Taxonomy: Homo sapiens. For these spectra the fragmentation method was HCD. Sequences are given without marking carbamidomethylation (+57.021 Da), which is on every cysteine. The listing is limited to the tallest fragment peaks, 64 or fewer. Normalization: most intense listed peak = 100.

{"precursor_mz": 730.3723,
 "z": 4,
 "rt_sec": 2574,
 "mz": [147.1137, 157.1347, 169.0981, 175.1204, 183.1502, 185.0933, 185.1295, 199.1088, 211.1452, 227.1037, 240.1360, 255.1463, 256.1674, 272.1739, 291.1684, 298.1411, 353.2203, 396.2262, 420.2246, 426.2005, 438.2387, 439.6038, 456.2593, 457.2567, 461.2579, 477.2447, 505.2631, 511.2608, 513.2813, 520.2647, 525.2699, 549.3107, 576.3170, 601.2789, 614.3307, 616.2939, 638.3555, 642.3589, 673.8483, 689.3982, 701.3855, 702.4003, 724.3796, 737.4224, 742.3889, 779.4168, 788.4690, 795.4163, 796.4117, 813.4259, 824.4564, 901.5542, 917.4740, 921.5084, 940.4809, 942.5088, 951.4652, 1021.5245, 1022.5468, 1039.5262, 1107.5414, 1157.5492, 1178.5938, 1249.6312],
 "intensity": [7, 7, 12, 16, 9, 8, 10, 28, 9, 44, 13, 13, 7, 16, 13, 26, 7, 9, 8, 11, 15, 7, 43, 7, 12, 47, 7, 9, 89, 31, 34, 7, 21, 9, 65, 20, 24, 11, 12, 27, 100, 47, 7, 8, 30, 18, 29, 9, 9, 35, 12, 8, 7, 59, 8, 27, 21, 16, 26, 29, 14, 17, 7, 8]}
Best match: [Acetyl]-TPSGQLWVRGQCVALALPEAQTGPSPR, 0.90
Explained intensity: 34%
Backbone bonds with an ion: 8 of 26
Source protein: Heat shock protein beta-9 (HSPB9, Q9BQS6)
Position in protein: 120-146
Residues whose order the peaks leave open: T1-L17, P18-E19, P24-S25
Peak assignments:
m/z 175.1204: y1
m/z 255.1463: y2-NH3
m/z 256.1674: internal-ALA
m/z 272.1739: y2
m/z 298.1411: internal-PEA
m/z 426.2005: internal-PEAQ
m/z 456.2593: y4
m/z 511.2608: y10-H2O++
m/z 513.2813: y5
m/z 520.2647: y10++
m/z 614.3307: y6
m/z 724.3796: y7-H2O
m/z 742.3889: y7
m/z 795.4163: y8-H2O
m/z 813.4259: y8
m/z 917.4740: y18-H2O++
m/z 1039.5262: y10